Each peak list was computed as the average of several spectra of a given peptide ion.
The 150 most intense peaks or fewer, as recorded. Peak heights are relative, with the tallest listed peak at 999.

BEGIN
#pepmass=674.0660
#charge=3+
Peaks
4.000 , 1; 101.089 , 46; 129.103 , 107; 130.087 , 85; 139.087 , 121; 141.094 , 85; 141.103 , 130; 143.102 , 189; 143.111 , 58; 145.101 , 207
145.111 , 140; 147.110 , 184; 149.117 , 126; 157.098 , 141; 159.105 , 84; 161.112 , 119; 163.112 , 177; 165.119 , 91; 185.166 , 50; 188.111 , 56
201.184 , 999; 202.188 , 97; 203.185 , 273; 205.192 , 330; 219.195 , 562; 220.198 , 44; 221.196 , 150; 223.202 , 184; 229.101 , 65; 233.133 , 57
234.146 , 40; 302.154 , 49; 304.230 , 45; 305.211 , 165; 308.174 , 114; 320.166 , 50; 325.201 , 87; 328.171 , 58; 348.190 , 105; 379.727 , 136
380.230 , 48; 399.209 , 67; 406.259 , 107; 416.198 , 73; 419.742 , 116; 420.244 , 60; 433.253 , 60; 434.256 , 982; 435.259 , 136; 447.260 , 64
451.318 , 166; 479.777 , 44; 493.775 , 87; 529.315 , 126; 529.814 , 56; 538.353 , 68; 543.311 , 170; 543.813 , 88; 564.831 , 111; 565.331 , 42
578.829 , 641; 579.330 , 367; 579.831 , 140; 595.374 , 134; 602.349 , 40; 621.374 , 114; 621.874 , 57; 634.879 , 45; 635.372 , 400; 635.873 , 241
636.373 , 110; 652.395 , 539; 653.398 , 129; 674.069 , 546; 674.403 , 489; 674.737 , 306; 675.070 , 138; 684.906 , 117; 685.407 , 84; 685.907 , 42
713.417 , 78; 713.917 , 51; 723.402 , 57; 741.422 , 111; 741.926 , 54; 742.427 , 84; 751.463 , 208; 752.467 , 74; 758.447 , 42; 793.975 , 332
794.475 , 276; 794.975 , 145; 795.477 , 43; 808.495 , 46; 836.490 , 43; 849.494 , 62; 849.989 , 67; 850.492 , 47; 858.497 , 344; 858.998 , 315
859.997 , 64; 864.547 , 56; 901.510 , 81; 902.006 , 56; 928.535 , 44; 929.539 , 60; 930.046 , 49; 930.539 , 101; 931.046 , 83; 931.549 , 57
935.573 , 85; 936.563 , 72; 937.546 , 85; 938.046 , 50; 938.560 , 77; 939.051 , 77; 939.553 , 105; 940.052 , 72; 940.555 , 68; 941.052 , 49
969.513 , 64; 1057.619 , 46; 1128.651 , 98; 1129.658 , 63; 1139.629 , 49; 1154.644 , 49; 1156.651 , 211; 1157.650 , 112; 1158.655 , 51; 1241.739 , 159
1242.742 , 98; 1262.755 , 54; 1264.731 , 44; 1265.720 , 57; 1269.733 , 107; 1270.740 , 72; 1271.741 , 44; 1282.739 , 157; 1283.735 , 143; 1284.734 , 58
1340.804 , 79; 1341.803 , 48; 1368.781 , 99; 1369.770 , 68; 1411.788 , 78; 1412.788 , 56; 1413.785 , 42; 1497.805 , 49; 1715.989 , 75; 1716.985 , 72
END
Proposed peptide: (itraq8)-EPARPMVAIVGGSK(itraq8)
Est. probability: 99%
Mods: an iTRAQ 8-plex tag on the N-terminus and an iTRAQ 8-plex tag on K14 | Calculated monoisotopic mass: 2019.1760 Da | Matched intensity: 50% | Backbone bonds with an ion: 11 of 13 | Protein: Phosphoglycerate kinase (pgk, P0A799) | Residues: 180-193 | Species: Escherichia coli | Residues whose order the peaks leave open: P2-A3, P5-M6
Fragment ions:
  434.256 b1
  578.829 b8^2+
  674.069 parent^3+
  652.395 y4
  674.403 parent^3+ isotope
  635.372 b9^2+
  579.330 b8^2+ isotope
  793.975 y13^2+
  674.737 parent^3+ 2nd isotope
  794.475 y13^2+ isotope
  635.873 b9^2+ isotope
  1156.651 b8
  751.463 y5
  543.311 b7^2+
  451.318 y1
  305.211 whole tag
  1241.739 a9
  794.975 y13^2+ 2nd isotope
  579.831 b8^2+ 2nd isotope
  675.070 parent^3+ 3rd isotope
  379.727 b4^2+
  435.259 b1 isotope
  595.374 y3
  653.398 y4 isotope
  684.906 b10^2+
  419.742 b5-17^2+
  1157.650 b8 isotope
  741.422 b4-17
  636.373 b9^2+ 2nd isotope
  406.259 a1
  1269.733 b9
  1128.651 a8
  1242.742 a9 isotope
  543.813 b7^2+ isotope
  493.775 b6^2+
  325.201 internal PAR
  685.407 b10^2+ isotope
  742.427 b4-17 isotope
  713.417 b11^2+
  752.467 y5 isotope
  1270.740 b9 isotope
  538.353 y2
  399.209 internal PMVA
  969.513 b6-17
  1129.658 a8 isotope
  420.244 b5-17^2+ isotope
  328.171 internal PMV
  864.547 y6
  1262.755 y10
  713.917 b11^2+ isotope
  1158.655 b8 2nd isotope
  1139.629 b8-17
  302.154 internal MVA
  380.230 b4^2+ isotope
  1271.741 b9 2nd isotope
  795.477 y13^2+ 3rd isotope
  685.907 b10^2+ 2nd isotope
  758.447 b4
  602.349 b3

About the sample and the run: This sample is of Escherichia coli origin. Peptides were fragmented with HCD.